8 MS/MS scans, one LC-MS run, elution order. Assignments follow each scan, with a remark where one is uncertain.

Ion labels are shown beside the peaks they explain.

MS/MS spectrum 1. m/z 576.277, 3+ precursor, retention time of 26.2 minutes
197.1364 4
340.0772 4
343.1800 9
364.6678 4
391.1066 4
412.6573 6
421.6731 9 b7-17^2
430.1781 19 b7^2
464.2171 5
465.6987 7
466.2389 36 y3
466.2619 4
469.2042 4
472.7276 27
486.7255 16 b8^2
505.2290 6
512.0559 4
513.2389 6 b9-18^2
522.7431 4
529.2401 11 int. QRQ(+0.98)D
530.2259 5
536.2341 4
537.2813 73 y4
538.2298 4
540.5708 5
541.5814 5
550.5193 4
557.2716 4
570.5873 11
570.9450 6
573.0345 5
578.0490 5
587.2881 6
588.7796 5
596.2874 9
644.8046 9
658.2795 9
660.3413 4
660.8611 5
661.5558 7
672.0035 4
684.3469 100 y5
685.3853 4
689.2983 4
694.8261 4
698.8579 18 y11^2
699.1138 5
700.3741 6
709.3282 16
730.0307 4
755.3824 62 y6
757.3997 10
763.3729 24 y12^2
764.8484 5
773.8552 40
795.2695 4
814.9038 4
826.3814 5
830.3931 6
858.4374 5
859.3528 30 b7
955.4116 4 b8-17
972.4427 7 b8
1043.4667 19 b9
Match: SNEQRQ(+0.98)DIAFAYQR
Estimated confidence: 0.55
Lower-ranked matches: SNEQ(+0.98)RQDIAFAYQR, probability 0.40

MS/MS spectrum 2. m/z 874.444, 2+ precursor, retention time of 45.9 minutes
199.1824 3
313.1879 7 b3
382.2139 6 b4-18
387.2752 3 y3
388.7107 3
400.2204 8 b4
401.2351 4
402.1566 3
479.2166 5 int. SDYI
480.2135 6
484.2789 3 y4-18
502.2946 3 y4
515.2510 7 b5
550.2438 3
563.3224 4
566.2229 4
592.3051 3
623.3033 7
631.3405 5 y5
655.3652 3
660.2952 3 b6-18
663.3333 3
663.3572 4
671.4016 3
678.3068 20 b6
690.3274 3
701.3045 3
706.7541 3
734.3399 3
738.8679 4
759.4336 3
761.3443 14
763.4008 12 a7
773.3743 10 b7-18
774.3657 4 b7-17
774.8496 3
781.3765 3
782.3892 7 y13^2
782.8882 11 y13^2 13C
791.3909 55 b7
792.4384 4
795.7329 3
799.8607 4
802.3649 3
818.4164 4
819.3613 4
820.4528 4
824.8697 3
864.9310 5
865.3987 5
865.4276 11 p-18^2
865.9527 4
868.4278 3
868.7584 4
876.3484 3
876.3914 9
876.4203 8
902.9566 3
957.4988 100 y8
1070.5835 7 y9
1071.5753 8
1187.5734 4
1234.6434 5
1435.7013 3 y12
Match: IAQSDYIPTQQ(+0.98)DVLR
Estimated confidence: 0.95
Monoisotopic mass: 1746.8788 Da

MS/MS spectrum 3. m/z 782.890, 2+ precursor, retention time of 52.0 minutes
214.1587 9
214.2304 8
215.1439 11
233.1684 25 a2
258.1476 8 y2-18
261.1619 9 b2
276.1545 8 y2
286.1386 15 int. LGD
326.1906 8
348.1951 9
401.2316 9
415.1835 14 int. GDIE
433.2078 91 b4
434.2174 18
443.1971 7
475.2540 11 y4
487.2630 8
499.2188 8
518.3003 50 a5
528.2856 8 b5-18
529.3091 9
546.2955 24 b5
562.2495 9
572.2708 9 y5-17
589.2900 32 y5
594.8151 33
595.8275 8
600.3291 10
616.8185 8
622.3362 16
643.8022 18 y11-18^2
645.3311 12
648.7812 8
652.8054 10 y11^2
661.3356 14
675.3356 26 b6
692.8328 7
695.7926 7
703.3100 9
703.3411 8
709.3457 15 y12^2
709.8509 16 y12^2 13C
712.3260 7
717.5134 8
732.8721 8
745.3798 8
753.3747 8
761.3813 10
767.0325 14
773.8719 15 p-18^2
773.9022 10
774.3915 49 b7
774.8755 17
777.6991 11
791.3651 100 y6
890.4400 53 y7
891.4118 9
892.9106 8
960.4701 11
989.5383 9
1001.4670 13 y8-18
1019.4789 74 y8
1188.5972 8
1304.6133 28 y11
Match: FLGDIEVW(+15.99)NQAEK
Estimated confidence: 0.75
Lower-ranked matches: other, probability 0.25

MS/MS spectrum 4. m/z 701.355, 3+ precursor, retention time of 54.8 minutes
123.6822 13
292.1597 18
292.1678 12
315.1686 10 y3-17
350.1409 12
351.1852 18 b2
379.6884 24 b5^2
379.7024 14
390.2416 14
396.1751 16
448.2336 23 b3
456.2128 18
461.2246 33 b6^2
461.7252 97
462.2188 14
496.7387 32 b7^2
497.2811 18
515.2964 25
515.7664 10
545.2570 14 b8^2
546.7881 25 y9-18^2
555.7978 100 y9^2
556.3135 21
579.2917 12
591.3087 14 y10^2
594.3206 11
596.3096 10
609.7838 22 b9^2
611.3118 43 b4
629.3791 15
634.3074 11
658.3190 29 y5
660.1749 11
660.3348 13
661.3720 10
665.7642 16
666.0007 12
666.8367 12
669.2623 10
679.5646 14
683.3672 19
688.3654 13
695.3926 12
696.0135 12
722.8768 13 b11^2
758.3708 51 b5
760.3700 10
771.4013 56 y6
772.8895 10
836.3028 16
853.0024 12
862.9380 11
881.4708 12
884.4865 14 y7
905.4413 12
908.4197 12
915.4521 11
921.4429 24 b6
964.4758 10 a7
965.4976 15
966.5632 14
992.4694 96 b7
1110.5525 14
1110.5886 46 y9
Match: (+57.02)-RHPYFYAPELLYYANK
Estimated confidence: 0.70
Lower-ranked matches: RH(+57.02)PYFYAPELLYYANK, probability 0.05; other, probability 0.25

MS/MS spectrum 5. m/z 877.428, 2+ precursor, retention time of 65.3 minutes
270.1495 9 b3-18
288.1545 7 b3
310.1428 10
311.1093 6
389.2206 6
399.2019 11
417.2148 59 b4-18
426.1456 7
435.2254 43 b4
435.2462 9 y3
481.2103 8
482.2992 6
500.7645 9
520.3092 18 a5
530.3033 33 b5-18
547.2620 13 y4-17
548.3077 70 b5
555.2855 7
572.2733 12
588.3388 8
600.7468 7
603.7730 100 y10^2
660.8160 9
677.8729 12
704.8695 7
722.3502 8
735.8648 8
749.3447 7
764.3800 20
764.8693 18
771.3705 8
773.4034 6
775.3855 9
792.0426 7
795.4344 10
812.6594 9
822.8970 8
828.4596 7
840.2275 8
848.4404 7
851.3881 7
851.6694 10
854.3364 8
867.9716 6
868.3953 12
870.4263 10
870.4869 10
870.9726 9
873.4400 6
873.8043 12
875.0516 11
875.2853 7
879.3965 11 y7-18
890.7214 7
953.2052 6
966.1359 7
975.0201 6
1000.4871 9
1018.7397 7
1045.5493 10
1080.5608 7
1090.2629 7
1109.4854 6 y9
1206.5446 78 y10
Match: SISFIPPDGEFELM(+15.99)R
Estimated confidence: 0.35
Lower-ranked matches: other, probability 0.65

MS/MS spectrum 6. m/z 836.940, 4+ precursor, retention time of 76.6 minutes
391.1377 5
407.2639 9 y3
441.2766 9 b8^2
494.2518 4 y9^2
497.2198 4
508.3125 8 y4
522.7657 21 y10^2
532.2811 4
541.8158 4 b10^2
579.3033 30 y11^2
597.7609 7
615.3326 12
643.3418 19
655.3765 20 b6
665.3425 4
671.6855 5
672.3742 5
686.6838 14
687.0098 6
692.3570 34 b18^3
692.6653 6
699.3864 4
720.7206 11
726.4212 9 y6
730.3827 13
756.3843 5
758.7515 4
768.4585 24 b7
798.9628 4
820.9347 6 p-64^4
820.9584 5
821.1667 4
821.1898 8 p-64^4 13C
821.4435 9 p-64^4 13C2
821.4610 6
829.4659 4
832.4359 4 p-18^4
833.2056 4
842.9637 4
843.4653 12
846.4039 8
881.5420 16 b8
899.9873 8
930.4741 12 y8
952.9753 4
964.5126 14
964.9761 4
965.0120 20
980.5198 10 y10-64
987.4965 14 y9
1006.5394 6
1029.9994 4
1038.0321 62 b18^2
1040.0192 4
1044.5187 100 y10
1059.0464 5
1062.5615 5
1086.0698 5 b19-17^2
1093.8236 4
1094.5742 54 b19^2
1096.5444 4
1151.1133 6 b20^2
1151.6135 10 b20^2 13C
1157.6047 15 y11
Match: VADKIQLISNM(+31.99)LDKVNEMIIGGGM(+15.99)AFTFLK
Estimated confidence: 0.30
Lower-ranked matches: VADKIQLISNMLDKVNEM(+31.99)IIGGGM(+15.99)AFTFLK, probability 0.10; other, probability 0.60

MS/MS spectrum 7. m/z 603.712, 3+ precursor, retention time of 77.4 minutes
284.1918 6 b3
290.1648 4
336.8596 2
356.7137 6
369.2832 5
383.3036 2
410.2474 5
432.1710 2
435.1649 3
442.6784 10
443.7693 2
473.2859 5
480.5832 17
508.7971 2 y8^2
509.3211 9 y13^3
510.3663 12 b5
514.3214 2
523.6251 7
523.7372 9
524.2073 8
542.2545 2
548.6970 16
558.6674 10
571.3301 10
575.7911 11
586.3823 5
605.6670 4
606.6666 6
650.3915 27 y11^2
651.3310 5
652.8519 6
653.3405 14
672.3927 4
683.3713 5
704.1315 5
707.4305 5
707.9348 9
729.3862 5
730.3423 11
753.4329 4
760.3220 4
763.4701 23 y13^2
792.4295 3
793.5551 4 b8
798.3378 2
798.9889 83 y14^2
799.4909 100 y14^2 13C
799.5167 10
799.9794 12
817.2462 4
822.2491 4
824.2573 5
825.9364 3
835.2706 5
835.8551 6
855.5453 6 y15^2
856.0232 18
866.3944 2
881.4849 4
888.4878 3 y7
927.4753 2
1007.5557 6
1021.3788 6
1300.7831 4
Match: VLALLALVKPEVW(+15.99)TLK
Estimated confidence: 0.35
Lower-ranked matches: other, probability 0.65

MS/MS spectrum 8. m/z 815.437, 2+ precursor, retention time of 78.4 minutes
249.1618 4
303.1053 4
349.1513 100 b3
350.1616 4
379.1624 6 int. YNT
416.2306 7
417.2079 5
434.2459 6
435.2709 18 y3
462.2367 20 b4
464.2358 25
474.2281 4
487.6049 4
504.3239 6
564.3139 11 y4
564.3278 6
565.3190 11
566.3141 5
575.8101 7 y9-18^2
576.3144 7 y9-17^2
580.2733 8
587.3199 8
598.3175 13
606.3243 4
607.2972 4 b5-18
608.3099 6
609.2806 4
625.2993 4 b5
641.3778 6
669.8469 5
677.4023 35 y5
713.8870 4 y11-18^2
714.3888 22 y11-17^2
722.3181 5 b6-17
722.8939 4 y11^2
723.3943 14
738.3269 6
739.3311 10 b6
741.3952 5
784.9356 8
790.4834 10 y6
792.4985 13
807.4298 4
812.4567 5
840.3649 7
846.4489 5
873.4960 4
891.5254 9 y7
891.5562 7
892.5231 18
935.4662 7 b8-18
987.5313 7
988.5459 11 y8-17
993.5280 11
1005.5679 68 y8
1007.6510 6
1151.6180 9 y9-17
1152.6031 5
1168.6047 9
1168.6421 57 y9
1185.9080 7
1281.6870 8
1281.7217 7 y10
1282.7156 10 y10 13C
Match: (+57.02)-GAYIYNTLIEFIR
Estimated confidence: 0.70
Lower-ranked matches: other, probability 0.30

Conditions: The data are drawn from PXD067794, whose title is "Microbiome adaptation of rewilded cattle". Sampled organism(s): Bos taurus. Experimental condition: material: feces; setting: rewilded free-ranging herd, forest and coastal foraging; extract: microbial cell protein, in-gel tryptic digest. The digest was prepared with trypsin. Recorded on timsTOF Pro.